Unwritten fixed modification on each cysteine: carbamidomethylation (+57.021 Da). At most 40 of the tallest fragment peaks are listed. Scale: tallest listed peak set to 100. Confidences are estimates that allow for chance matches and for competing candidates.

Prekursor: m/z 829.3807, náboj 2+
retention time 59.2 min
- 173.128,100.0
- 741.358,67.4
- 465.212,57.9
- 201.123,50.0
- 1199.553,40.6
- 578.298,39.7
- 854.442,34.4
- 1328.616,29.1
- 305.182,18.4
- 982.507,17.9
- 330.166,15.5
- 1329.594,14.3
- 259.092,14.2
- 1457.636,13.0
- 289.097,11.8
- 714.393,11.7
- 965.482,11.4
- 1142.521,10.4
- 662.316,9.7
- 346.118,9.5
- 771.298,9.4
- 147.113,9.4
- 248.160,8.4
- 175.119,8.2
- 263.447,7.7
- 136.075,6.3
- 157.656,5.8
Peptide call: SLEEGCQIYLCGTK (confidence 0.99)
Modified residues: only the fixed ones | Monoisotopic mass: 1656.7487 Da | Error: -1.1 ppm | Share of listed intensity explained: 83% | Protein match: Ras-related protein Rab-24 (RAB24, Q969Q5) | Location: 108-121 | Neutral mass: 1656.747 Da | Stretches of unproven order: S1-L2, G5-C6
What each peak is:
- 136.075: immonium Y
- 147.113: y1
- 173.128: a2
- 201.123: b2
- 248.160: y2
- 259.092: internal-EE
- 289.097: internal-CQ
- 305.182: y3
- 330.166: b3
- 346.118: internal-GCQ
- 465.212: y4
- 578.298: y5
- 741.358: y6
- 854.442: y7
- 965.482: y8-NH3
- 982.507: y8
- 1199.553: y10
- 1457.636: y12

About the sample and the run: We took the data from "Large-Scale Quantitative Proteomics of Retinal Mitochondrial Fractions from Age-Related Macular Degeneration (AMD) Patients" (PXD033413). Source organism: Homo sapiens. Sample conditions: material: retinal pigment epithelium, organelle-enriched fraction; clinical group: early AMD (Minnesota Grading System stage 2). The proteins underwent trypsin digestion. The peptides were measured on Orbitrap Fusion Lumos.